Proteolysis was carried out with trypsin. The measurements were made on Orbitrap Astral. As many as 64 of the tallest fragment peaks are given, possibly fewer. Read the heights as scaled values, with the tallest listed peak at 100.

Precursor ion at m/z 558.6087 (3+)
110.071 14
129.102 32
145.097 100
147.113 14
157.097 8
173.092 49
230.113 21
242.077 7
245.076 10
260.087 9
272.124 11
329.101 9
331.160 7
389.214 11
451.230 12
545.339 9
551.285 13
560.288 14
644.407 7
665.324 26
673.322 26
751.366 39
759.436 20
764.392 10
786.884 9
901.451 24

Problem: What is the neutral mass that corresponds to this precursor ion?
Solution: Multiplying (m/z − 1.00728) by 3 gives a neutral mass of 1672.804 Da.

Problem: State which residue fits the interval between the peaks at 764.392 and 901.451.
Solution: It works out to 137.059, which fits histidine (H) (residue mass 137.059).

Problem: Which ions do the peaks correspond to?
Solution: 147.11 [y1 +K]; 389.21 [y4 +GNA]; 665.32 [y6 +FE]; 764.39 [y7 +V]; 901.45 [y8 +H]; 451.23 [y8++]; 551.29 [y10++ +SI]; 673.32 [y12++ +DE]; 751.37 [y14++ +GV]; 786.88 [y15++ +A]; 173.09 [b2 +TA]; 230.11 [b3 +G]; 129.10 [y1-H2O]; 145.10 [a2]; 157.10 [GV internal]; 245.08 [DE internal]; 272.12 [GVD internal]; 110.07 [imm H]

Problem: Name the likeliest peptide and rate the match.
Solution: TAGVDESIHVFEGNAK
Confidence in the match: almost certain, 99%
Other contenders: none
Likely co-fragmented peptide: DSGVDVTVGLR (2+, m/z 559.30): 260.09 [b3]; 545.34 [y5]; 644.41 [y6]; 759.44 [y7]